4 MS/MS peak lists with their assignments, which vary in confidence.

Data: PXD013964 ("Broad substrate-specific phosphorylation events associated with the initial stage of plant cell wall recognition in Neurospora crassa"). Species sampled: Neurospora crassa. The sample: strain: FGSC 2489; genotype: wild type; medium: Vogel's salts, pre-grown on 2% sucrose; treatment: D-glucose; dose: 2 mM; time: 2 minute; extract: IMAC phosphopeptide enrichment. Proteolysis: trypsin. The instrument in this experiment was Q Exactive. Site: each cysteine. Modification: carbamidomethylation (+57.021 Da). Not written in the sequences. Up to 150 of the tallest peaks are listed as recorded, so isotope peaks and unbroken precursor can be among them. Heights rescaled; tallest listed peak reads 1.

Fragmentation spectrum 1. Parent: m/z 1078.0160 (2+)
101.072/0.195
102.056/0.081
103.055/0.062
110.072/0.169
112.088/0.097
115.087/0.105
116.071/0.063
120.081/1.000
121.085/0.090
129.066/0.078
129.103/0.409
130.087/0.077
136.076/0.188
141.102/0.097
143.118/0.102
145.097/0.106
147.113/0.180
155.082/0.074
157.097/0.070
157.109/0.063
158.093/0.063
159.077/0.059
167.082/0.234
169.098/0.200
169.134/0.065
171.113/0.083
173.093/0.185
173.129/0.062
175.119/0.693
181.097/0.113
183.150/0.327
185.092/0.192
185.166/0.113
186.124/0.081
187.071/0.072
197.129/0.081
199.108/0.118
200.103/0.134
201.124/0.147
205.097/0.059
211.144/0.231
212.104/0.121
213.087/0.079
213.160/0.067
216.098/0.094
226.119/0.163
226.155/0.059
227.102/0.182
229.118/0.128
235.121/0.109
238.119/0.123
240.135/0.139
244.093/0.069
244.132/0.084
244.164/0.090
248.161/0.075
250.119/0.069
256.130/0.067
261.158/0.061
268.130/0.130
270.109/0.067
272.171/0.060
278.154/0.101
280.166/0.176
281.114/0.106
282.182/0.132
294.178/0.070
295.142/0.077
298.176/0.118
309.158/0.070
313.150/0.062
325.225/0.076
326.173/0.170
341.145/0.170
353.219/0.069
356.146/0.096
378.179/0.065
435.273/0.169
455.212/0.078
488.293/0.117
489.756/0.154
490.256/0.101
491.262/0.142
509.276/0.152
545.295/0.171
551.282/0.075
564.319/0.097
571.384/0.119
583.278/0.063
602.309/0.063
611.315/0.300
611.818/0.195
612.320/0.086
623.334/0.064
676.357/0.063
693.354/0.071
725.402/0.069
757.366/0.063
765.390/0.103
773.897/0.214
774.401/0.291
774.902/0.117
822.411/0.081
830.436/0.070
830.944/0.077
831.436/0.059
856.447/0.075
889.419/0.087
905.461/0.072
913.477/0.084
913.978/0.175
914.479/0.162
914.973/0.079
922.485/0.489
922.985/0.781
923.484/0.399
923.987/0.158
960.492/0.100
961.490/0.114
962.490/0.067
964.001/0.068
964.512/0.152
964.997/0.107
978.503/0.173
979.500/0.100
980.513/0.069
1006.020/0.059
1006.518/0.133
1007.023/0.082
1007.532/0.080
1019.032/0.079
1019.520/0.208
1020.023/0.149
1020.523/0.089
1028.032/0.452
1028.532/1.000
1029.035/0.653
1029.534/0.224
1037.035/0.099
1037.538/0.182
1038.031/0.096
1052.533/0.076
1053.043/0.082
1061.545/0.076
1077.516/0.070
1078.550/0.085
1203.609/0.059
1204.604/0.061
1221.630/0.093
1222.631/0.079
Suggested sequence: AGT(+79.97)PSLPLDKDEREEFLR at M+2
Confidence: 90%
Close rivals: AGTPS(+79.97)LPLDKDEREEFLR at M+2 [5%]
Localization is not certain.
Peaks accounted for (best match): 101.072 (a2); 102.056 (immonium E); 112.088 (immonium R-17); 120.081 (immonium F); 121.085 (immonium F M+1); 129.066 (b2); 157.109 (y1-18); 158.093 (y1-17); 175.119 (y1); 212.104 (b3-98); 280.166 (int(PSL-18)); 298.176 (int(PSL)); 309.158 (b4-98); 326.173 (int(PLD)); 435.273 (y3); 509.276 (b6-98); 564.319 (y4); 602.309 (y9-18^2); 611.315 (y9^2); 611.818 (y9^2 M+1); 612.320 (y9^2 M+2); 693.354 (y5); 765.390 (y12-17^2); 773.897 (y12^2); 774.401 (y12^2 M+1); 774.902 (y12^2 M+2); 830.436 (y13^2); 830.944 (y13^2 M+1); 913.477 (y15-18^2); 913.978 (y15-17^2); 914.479 (y15-17^2 M+1); 914.973 (y15-17^2 M+2); 922.485 (y15^2); 922.985 (y15^2 M+1); 923.484 (y15^2 M+2); 923.987 (y15^2 M+3); 960.492 (y7-18); 961.490 (y7-17); 962.490 (y7-17 M+1); 964.001 (y16-98^2); 978.503 (y7); 979.500 (y7 M+1); 1028.032 (precursor-98^2); 1028.532 (precursor-98^2 M+1); 1029.035 (precursor-98^2 M+2); 1029.534 (precursor-98^2 M+3); 1203.609 (y9-18); 1204.604 (y9-17); 1221.630 (y9); 1222.631 (y9 M+1)

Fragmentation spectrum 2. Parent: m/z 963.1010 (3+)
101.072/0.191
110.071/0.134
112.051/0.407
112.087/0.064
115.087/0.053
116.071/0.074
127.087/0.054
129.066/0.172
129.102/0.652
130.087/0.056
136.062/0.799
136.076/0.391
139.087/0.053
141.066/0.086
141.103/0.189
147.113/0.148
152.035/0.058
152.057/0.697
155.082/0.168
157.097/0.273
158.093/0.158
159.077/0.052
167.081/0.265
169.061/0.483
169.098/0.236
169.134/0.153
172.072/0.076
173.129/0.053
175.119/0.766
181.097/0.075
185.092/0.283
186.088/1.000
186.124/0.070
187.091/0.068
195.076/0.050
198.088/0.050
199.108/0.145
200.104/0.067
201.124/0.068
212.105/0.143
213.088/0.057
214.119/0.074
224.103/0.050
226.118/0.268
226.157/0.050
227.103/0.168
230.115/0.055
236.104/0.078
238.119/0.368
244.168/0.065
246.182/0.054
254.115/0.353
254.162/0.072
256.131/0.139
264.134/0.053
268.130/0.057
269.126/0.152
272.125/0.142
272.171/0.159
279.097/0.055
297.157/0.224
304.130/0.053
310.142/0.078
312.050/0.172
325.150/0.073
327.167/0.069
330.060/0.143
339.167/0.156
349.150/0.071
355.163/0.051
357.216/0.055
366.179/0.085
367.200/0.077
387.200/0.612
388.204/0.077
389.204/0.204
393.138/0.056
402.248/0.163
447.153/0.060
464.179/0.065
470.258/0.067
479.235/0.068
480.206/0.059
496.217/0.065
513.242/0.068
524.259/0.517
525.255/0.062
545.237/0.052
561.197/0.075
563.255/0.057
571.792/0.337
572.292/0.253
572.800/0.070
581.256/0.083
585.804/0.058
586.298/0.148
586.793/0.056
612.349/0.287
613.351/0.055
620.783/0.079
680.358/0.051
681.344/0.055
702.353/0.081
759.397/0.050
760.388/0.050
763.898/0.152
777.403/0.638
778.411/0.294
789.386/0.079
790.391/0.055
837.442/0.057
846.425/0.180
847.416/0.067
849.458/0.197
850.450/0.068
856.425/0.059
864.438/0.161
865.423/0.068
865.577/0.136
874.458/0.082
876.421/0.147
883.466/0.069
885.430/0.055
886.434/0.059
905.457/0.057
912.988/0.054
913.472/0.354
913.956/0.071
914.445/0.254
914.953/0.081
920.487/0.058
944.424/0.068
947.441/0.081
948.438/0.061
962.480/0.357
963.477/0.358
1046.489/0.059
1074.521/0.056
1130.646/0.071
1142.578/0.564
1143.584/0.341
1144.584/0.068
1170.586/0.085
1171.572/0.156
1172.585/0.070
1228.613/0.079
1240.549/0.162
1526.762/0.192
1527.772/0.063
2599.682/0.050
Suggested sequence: GQYDNAGGNVNATPSSLPAQS(+79.97)PGVHPDR at M+1
Confidence: 85%
Peaks accounted for: 101.072 (immonium Q); 110.071 (immonium H); 112.087 (immonium R-17); 136.076 (immonium Y); 158.093 (a2); 169.061 (b2-17); 175.119 (y1); 186.088 (b2); 187.091 (b2 M+1); 254.115 (int(PSS-18)); 272.125 (int(PSS)); 297.157 (int(PAQ)); 349.150 (b3); 387.200 (y3); 388.204 (y3 M+1); 389.204 (y7^2); 447.153 (b4-17); 464.179 (b4); 524.259 (y4); 561.197 (b5-17); 571.792 (y11-98^2); 572.292 (y11-98^2 M+1); 620.783 (y11^2); 759.397 (y7-18); 763.898 (y15-98^2); 777.403 (y7); 778.411 (y7 M+1); 846.425 (y8-98); 1142.578 (y11-98); 1143.584 (y11-98 M+1); 1144.584 (y11-98 M+2); 1240.549 (y11); 1526.762 (y15-98); 1527.772 (y15-98 M+1)

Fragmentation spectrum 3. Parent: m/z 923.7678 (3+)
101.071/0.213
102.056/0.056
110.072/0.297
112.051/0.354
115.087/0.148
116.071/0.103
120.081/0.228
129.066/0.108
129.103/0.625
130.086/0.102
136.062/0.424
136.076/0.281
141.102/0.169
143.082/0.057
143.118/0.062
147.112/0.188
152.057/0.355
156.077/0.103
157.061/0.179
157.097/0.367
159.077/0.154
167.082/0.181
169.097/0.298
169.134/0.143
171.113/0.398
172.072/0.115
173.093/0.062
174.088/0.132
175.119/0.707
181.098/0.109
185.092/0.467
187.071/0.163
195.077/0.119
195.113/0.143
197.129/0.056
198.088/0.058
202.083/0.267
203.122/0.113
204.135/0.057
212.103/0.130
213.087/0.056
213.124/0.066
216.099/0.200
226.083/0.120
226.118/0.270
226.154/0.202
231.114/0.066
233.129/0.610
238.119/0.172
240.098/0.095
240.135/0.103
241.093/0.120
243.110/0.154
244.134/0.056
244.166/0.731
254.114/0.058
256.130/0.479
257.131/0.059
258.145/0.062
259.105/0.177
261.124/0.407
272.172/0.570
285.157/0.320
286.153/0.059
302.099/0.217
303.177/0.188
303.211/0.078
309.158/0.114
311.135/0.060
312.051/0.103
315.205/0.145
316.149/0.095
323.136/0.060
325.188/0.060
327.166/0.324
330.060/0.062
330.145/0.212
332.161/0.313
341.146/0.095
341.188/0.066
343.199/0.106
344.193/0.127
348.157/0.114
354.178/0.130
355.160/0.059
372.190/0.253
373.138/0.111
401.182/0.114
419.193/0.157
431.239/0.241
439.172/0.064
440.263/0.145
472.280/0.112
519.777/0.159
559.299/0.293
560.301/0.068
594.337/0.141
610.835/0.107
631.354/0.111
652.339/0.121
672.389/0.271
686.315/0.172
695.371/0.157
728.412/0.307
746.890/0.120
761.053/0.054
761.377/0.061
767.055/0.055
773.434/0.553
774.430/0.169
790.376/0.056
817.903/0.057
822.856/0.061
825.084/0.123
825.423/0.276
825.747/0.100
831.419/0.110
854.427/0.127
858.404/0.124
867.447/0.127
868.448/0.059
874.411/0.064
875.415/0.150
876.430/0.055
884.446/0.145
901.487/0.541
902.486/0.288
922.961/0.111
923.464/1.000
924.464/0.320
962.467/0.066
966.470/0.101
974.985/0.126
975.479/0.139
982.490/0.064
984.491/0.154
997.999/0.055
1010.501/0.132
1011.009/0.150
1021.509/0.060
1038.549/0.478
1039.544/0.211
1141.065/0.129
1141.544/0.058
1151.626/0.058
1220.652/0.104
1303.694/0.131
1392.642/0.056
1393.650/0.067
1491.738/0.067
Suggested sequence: LGNSPYASQNQSTTS(+79.97)IHQTLQQQR at M+2
Confidence: 85%
Peaks accounted for: 101.071 (immonium Q); 110.072 (immonium H); 136.076 (immonium Y); 143.118 (a2); 171.113 (b2); 175.119 (y1); 241.093 (int(GNS-18)); 259.105 (int(GNS)); 285.157 (b3); 286.153 (y2-17); 303.177 (y2); 325.188 (int(QTL-18)); 330.145 (int(SQN)); 332.161 (int(PYA)); 343.199 (int(QTL)); 344.193 (a4); 348.157 (int(SPY)); 354.178 (b4-18); 355.160 (b4-17); 372.190 (b4); 401.182 (int(ASQN)); 419.193 (int(SPYA)); 431.239 (y3); 519.777 (y8^2); 559.299 (y4); 560.301 (y4 M+1); 610.835 (y10-98^2); 672.389 (y5); 686.315 (b7-17); 773.434 (y6); 790.376 (b8); 901.487 (y7); 902.486 (y7 M+1); 1021.509 (y8-17); 1038.549 (y8); 1039.544 (y8 M+1); 1151.626 (y9); 1220.652 (y10-98)

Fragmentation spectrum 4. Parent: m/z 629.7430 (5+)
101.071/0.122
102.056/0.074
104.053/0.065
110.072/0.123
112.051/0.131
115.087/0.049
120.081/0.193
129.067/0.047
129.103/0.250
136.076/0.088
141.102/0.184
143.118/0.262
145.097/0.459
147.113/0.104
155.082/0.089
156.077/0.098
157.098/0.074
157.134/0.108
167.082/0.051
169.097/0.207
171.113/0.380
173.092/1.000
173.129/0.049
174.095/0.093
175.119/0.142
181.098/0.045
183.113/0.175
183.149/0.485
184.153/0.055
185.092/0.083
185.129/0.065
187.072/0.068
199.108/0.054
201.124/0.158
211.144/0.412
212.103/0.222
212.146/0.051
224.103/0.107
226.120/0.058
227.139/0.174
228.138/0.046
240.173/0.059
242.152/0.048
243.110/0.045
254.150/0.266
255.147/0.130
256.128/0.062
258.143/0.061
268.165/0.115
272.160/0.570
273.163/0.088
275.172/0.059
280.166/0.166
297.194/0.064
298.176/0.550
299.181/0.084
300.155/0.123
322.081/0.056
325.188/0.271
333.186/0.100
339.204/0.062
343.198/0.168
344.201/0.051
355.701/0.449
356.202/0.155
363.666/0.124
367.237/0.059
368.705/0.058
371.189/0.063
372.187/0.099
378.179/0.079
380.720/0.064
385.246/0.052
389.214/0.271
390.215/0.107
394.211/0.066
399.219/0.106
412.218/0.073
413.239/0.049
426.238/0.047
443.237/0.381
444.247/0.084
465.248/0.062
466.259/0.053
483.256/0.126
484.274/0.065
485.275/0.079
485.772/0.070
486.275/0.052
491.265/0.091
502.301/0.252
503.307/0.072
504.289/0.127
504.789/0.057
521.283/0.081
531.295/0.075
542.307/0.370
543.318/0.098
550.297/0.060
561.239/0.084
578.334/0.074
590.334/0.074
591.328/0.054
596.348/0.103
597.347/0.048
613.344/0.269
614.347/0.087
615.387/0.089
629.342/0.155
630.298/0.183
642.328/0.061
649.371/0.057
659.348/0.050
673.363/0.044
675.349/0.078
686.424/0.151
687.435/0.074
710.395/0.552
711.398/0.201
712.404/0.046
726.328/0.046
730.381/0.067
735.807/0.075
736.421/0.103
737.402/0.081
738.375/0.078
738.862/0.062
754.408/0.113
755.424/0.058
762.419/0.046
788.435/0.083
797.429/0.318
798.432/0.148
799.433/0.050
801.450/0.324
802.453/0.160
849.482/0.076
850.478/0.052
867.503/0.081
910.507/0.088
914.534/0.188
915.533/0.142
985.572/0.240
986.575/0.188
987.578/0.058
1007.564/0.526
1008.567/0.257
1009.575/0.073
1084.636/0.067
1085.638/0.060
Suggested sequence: VATPNISALPLS(+79.97)PGSPGIVTAIPLSPAVGNPR at M+1
Confidence: 50%
Close rivals: VATPNISALPLSPGS(+79.97)PGIVTAIPLSPAVGNPR at M+1 [30%]; VATPNISALPLSPGSPGIVT(+79.97)AIPLSPAVGNPR at M+1 [5%]
Localization is not certain.
Peaks accounted for (best match): 143.118 (a2); 171.113 (b2); 175.119 (y1); 254.150 (b3-18); 255.147 (y2-17); 256.128 (int(SPA)); 268.165 (int(PGI)); 272.160 (b3); 273.163 (b3 M+1); 280.166 (int(PLS-18)); 298.176 (int(PLS)); 299.181 (int(PLS) M+1); 322.081 (int(S(+79.97)PG)); 325.188 (int(PNI)); 355.701 (y7^2); 356.202 (y7^2 M+1); 367.237 (int(PGIV)); 385.246 (int(ISAL)); 399.219 (y8^2); 412.218 (int(PNIS)); 426.238 (int(TPNI)); 443.237 (y4); 465.248 (b5-18); 483.256 (b5); 504.289 (y10^2); 504.789 (y10^2 M+1); 542.307 (y5); 578.334 (b6-18); 596.348 (b6); 597.347 (b6 M+1); 613.344 (y6); 614.347 (y6 M+1); 710.395 (y7); 711.398 (y7 M+1); 712.404 (y7 M+2); 754.408 (b8); 797.429 (y8); 798.432 (y8 M+1); 799.433 (y8 M+2); 849.482 (b9-18); 850.478 (b9-18 M+1); 867.503 (b9); 910.507 (y9); 1007.564 (y10); 1008.567 (y10 M+1); 1009.575 (y10 M+2)